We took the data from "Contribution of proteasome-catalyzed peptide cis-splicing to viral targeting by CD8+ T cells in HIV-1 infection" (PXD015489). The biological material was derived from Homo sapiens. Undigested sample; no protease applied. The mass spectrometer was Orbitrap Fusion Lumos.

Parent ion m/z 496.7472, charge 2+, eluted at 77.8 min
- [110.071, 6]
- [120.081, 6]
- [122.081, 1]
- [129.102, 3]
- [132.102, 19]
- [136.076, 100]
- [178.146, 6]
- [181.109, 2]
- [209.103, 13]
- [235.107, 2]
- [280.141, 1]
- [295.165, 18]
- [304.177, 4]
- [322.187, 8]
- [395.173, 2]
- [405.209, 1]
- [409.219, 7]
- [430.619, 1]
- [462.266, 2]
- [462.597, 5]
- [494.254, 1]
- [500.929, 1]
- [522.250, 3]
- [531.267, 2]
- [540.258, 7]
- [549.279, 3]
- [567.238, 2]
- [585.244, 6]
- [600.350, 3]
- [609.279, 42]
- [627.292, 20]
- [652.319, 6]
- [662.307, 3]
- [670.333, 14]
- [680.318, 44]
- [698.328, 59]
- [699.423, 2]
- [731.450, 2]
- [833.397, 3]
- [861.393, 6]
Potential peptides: {"HAISMSAYL": 0.99}
Monoisotopic mass: 991.4797 Da | Precursor error: +0.1 ppm | Intensity explained: 86% | Bonds covered: 7 of 8 | Taxon: Homo sapiens | Measured neutral mass: 991.480 Da
Interpreted peaks:
110.071 → imm. H
132.102 → y(1)
136.076 → imm. Y
181.109 → a(2)
209.103 → b(2)
235.107 → AY internal
295.165 → y(2)
304.177 → b(3)-H2O
322.187 → b(3)
409.219 → b(4)
522.250 → b(5)-H2O
540.258 → b(5)
609.279 → b(6)-H2O
627.292 → b(6)
670.333 → a(7)
680.318 → b(7)-H2O
698.328 → b(7)
833.397 → a(8)
861.393 → b(8)